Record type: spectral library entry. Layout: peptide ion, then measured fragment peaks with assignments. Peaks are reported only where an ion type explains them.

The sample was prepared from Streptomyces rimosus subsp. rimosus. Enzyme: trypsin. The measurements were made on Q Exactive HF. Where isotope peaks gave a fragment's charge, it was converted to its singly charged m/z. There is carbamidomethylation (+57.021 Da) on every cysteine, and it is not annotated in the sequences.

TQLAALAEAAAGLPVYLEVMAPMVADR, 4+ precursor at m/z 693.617
197.13 : 19 [int(PV)]
200.10 : 4 [int(AAG)]
201.09 : 7 [int(AE)]
201.12 : 6 [int(EV-CO)]
211.15 : 4 [int(LP)]
229.12 : 4 [int(EV)]
230.11 : 14 [b2]
242.15 : 4 [int(QL)]
243.13 : 4 [int(LE)]
249.16 : 5 [int(YL-CO)]
268.17 : 4 [int(GLP)]
272.12 : 4 [int(AEA)]
277.16 : 5 [int(YL)]
313.19 : 4 [int(QLA)]
314.17 : 4 [int(LAE)]
343.20 : 5 [b3]
360.19 : 27 [int(PVY)]
406.20 : 4 [int(YLE)]
414.24 : 4 [b4]
460.25 : 11 [y4]
473.28 : 9 [int(LPVY)]
485.28 : 10 [b5]
580.35 : 4 [b6-H2O]
591.29 : 10 [y5]
598.36 : 16 [b6]
602.32 : 22 [int(PVYLE)]
651.39 : 5 [b7-H2O]
669.40 : 23 [b7]
688.35 : 100 [y6]
701.39 : 14 [int(PVYLEV)]
759.38 : 45 [y7]
780.43 : 4 [b8-H2O]
798.44 : 46 [b8]
869.48 : 37 [b9]
890.43 : 66 [y8]
940.51 : 10 [b10]
989.50 : 28 [y9]
1068.57 : 9 [b12]
1118.54 : 32 [y10]
1231.62 : 20 [y11]
1394.68 : 18 [y12]
1590.81 : 6 [y14]
Posterior probability: 99%

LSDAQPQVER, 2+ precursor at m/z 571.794
84.05 : 3 [Imm-E-H2O]
86.10 : 53 [Imm-L/I]
101.07 : 7 [Imm-Q]
158.09 : 2 [y1-NH3]
173.13 : 13 [a2]
175.12 : 17 [y1]
183.11 : 3 [b2-H2O]
201.12 : 10 [b2]
274.10 : 7 [int(SDA)]
298.14 : 9 [b3-H2O]
304.16 : 4 [y2]
316.15 : 13 [b3]
359.20 : 4 [a4]
386.21 : 2 [y3-NH3]
387.19 : 7 [b4]
402.16 : 4 [int(SDAQ)]
403.23 : 3 [y3]
454.23 : 2 [int(PQVE)]
515.25 : 2 [b5]
531.29 : 2 [y4]
611.32 : 3 [y5-NH3]
628.34 : 100 [y5]
739.37 : 4 [y6-NH3]
756.40 : 14 [y6]
827.44 : 16 [y7]
942.46 : 22 [y8]
1029.50 : 18 [y9]
Posterior probability: 99%

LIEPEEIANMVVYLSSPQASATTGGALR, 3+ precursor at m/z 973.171
226.12 : 7 [int(PQ)]
227.10 : 2 [int(EP)]
227.18 : 8 [b2]
235.14 : 2 [int(VY-CO)]
249.16 : 3 [int(YL-CO)]
263.14 : 3 [int(VY)]
277.16 : 2 [int(YL)]
297.16 : 4 [int(PQA)]
356.15 : 5 [int(EPE)]
356.22 : 4 [b3]
384.19 : 2 [int(SPQA)]
469.23 : 5 [int(IEPE)]
473.28 : 4 [y5]
540.27 : 3 [int(PEEIA)]
574.34 : 5 [y6]
608.82 : 2 [y13(2+)]
654.31 : 5 [int(PEEIAN)]
675.38 : 8 [y7]
711.36 : 5 [b6]
746.42 : 8 [y8]
824.44 : 5 [b7]
833.45 : 19 [y9]
895.48 : 2 [b8]
904.49 : 19 [y10]
1009.52 : 13 [b9]
1015.52 : 2 [y11-NH3]
1032.55 : 8 [y11]
1111.59 : 2 [y12-H2O]
1112.58 : 4 [y12-NH3]
1129.60 : 100 [y12]
1140.56 : 20 [b10]
1198.63 : 2 [y13-H2O]
1216.63 : 22 [y13]
1221.61 : 2 [b11-H2O]
1239.63 : 22 [b11]
1285.65 : 3 [y14-H2O]
1303.66 : 37 [y14]
1320.68 : 2 [b12-H2O]
1338.70 : 14 [b12]
1416.75 : 10 [y15]
1501.76 : 2 [b13]
1579.81 : 10 [y16]
1678.88 : 5 [y17]
Posterior probability: 99%

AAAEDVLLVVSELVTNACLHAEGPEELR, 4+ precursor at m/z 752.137
213.16 : 7 [int(VL)]
214.12 : 6 [b3]
216.10 : 4 [int(TN)]
217.08 : 11 [int(SE)]
227.18 : 4 [int(LL)]
287.14 : 4 [int(TNA)]
288.20 : 13 [y2]
316.11 : 6 [int(AED)]
326.24 : 3 [int(VLL)]
328.19 : 6 [int(DVL)]
330.17 : 11 [int(SEL)]
343.16 : 3 [b4]
429.24 : 7 [int(VSEL)]
458.19 : 5 [b5]
528.28 : 5 [y4-H2O]
557.26 : 12 [b6]
643.34 : 8 [y5]
652.33 : 4 [b7-H2O]
670.34 : 26 [b7]
700.36 : 33 [y6]
765.42 : 4 [b8-H2O]
783.43 : 37 [b8]
829.41 : 28 [y7]
882.50 : 23 [b9]
900.44 : 47 [y8]
981.57 : 13 [b10]
1037.50 : 65 [y9]
1150.59 : 19 [y10]
1310.62 : 34 [y11]
1381.66 : 28 [y12]
1495.70 : 35 [y13]
1579.73 : 10 [y14-NH3]
1596.75 : 100 [y14]
1695.82 : 69 [y15]
1790.89 : 7 [y16-H2O]
1808.90 : 28 [y16]
1937.95 : 11 [y17]
2007.95 : 7 [y18-NH3]
2024.97 : 31 [y18]
2124.05 : 14 [y19]
Posterior probability: 99%

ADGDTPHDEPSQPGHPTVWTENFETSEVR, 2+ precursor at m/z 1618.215
235.12 : 1 [int(PH)]
274.19 : 4 [y2]
350.15 : 2 [int(PHD)]
479.19 : 2 [int(PHDE)]
591.31 : 3 [y5]
694.28 : 3 [b7]
809.31 : 10 [b8]
920.34 : 2 [b9-H2O]
938.35 : 14 [b9]
981.47 : 4 [y8]
1110.51 : 2 [y9]
1149.55 : 1 [y20(2+)]
1211.55 : 3 [y10]
1214.08 : 2 [y21(2+)]
1222.50 : 1 [a12]
1232.48 : 4 [b12-H2O]
1250.49 : 10 [b12]
1379.63 : 1 [y11-H2O]
1397.63 : 9 [y11]
1496.69 : 2 [y12]
1513.63 : 3 [a15]
1541.63 : 13 [b15]
1694.80 : 37 [y14]
1831.86 : 2 [y15]
1838.79 : 2 [b18]
1888.89 : 1 [y16]
1985.95 : 14 [y17]
2298.07 : 17 [y20]
2542.16 : 3 [y22]
2759.24 : 1 [y24-NH3]
2776.26 : 13 [y24]
2859.30 : 3 [y25-H2O]
2877.31 : 15 [y25]
3049.36 : 21 [y27]
3235.42 : 100 [parent]
Posterior probability: 99%